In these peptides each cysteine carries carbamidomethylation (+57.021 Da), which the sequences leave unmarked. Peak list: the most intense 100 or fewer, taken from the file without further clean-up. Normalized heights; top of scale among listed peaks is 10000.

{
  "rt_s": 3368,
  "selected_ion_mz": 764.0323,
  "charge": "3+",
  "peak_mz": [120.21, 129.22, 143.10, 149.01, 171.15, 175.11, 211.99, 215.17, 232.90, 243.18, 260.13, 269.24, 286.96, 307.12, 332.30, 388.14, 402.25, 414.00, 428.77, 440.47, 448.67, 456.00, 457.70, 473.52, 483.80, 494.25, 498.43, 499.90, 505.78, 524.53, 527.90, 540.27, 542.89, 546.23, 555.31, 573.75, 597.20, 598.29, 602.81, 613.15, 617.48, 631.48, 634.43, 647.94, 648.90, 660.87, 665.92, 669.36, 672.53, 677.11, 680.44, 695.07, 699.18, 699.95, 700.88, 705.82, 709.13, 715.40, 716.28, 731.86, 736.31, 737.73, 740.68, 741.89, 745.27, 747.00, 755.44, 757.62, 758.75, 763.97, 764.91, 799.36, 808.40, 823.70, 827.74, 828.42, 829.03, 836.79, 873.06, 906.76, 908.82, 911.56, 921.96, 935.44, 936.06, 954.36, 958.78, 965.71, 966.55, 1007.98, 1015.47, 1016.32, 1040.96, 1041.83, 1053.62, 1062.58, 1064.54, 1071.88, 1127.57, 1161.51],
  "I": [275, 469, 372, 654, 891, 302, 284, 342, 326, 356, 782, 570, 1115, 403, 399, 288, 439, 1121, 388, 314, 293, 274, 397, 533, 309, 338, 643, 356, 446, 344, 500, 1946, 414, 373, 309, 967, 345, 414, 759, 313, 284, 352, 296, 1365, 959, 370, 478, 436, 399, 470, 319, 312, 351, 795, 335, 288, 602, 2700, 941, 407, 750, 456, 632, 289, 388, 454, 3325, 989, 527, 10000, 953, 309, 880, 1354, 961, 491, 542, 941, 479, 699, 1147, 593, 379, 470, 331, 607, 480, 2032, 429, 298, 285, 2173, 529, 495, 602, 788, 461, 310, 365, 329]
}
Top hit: MQTNAVTDPAAKDALEEMQAR
Conf.: 99%
Close rivals: none close
PTMs: none
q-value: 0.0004
Fragment matches:
ion	m/z
y1	175.11
y5	634.43
y9	1062.58
y11^2	631.48
y13^2	715.40
y15^2	823.70
y16^2	873.06
y17^2	908.82
y18^2	965.71
y19^2	1016.32
b2	260.13
b5	546.23
b13^2	672.53
b16^2	829.03
b15-H2O^2	755.44

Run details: Species: Methylorubrum extorquens PA1. Conditions of this sample: strain: PA1; material: bacterial cells. Proteolysis: trypsin. MS2 spectra: HCD, acquired on Orbitrap Fusion. The fragment scans are low resolution (about ±0.5 m/z).